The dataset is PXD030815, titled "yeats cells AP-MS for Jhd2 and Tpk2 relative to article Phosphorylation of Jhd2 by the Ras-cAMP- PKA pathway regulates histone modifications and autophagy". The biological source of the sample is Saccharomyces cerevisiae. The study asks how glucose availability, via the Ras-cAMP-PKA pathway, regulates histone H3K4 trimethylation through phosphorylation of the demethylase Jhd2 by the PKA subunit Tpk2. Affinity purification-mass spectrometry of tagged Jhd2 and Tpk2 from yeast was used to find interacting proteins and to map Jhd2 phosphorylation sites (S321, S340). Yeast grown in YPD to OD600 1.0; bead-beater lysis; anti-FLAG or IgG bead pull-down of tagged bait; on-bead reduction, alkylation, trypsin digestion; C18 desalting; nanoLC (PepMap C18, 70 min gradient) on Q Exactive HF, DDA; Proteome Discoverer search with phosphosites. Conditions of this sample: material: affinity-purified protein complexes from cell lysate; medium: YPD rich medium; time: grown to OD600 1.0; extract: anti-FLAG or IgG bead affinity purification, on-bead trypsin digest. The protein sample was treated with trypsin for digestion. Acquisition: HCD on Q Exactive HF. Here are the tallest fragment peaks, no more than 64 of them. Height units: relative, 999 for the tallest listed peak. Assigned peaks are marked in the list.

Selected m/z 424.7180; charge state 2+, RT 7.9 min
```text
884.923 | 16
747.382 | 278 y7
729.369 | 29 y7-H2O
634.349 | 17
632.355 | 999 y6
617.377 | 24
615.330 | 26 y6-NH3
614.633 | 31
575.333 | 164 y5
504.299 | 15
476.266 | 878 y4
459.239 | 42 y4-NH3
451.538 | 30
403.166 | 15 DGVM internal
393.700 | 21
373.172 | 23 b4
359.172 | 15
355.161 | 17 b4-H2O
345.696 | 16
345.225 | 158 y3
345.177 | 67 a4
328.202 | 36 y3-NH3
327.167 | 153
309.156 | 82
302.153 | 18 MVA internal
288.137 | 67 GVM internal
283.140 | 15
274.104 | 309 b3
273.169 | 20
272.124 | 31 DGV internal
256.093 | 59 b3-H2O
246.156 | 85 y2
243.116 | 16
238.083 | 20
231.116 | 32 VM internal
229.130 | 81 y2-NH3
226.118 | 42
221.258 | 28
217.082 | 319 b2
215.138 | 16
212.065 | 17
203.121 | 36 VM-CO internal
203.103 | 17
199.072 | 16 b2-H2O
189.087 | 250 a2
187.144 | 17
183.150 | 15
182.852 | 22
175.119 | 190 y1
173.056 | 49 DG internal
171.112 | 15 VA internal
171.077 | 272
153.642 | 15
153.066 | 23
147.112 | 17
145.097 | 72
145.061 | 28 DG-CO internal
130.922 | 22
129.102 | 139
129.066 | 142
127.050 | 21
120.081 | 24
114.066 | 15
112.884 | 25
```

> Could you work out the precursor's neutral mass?
847.421 Da, obtained as 2 × (m/z − 1.00728).

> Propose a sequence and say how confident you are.
#1 TDGVMVAR | 99%

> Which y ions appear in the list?
y1, y2, y3, y4, y5, y6 and y7.